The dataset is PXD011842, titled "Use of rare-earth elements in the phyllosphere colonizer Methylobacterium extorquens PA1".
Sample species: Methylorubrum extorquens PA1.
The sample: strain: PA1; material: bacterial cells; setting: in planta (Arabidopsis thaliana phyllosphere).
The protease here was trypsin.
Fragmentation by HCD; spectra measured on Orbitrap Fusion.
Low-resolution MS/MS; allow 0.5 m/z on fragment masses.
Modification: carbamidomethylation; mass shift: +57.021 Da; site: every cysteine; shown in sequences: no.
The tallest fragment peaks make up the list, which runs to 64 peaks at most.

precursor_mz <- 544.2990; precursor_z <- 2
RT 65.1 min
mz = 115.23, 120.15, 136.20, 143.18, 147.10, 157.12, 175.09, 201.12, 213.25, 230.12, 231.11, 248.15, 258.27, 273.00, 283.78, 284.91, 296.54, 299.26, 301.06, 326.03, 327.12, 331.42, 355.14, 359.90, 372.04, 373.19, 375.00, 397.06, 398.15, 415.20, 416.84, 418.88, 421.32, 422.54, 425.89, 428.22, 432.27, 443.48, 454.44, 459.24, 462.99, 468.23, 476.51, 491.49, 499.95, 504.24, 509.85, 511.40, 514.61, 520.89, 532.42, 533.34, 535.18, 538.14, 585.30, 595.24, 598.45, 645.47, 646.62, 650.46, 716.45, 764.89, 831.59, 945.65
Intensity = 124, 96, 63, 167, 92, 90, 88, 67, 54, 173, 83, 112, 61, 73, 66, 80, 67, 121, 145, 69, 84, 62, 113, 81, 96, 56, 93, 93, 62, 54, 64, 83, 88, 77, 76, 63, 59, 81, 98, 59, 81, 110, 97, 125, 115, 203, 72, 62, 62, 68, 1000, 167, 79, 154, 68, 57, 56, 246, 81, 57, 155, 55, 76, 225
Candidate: AANDALPFLR
Probability: 99%
Modified residues: none; Intensity explained: 38%; Bond coverage: 6 of 9; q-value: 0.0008; Order not fixed by the main ion series: P7-L9
Ion assignments: y4 (532.42), y5 (645.47), y8 (945.65), y4 M+1 (533.34), b2 (143.18), y6 (716.45), a2 (115.23), b4-NH3 (355.14), imm. F (120.15), y1-H2O (157.12), y1 (175.09), y5 M+1 (646.62), y7 (831.59)